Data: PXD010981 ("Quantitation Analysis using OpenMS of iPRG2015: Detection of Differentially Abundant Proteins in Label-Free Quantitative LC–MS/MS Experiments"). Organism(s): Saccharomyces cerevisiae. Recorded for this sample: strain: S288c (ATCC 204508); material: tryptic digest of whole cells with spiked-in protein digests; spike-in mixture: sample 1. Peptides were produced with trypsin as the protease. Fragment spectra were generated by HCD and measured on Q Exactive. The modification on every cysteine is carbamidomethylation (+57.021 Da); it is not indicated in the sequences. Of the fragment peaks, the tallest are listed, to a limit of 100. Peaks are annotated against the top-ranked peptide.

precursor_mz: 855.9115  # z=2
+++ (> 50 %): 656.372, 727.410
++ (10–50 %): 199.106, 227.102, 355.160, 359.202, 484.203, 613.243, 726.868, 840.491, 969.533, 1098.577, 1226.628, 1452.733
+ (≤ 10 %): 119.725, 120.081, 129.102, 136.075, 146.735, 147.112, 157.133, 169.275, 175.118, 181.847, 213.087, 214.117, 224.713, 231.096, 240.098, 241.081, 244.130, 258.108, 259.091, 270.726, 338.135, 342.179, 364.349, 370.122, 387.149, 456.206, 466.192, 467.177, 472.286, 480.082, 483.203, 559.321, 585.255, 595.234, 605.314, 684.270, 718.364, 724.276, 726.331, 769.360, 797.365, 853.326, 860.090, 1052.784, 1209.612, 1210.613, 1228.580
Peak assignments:
ion	m/z
y1 +R	175.118
y3 +PS	359.202
y4 +L	472.286
y5 +S	559.321
y6 +P	656.372
y7 +A	727.410
y8 +I	840.491
y9 +E	969.533
y10 +E	1098.577
y11 +Q	1226.628
y13 +PE	1452.733
y13++	726.868
b2 +EE	259.091
b5 +PEQ	613.243
y3-NH3	342.179
y11-NH3	1209.612
b2-H2O	241.081
b3-H2O	338.135
b4-H2O	467.177
b5-H2O	595.234
b6-H2O	724.276
b7-H2O	853.326
a2	231.096
int. EP-CO	199.106
int. EP	227.102
int. EQ-H2O	240.098
int. EQ	258.108
int. PEQ	355.160
int. EQE	387.149
int. EPEQ	484.203
int. PEQEEI	726.331
y11-NH3 isotope	1210.613
Best candidate: EEPEQEEIAPSLPSR
How sure: 0.99
Other possibilities: none
Explained intensity: 89%
Bond coverage: 11 of 14
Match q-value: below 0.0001
Species: Saccharomyces cerevisiae
Measured neutral mass: 1709.808 Da
Order not shown by the fragments: P3-E4, P13-S14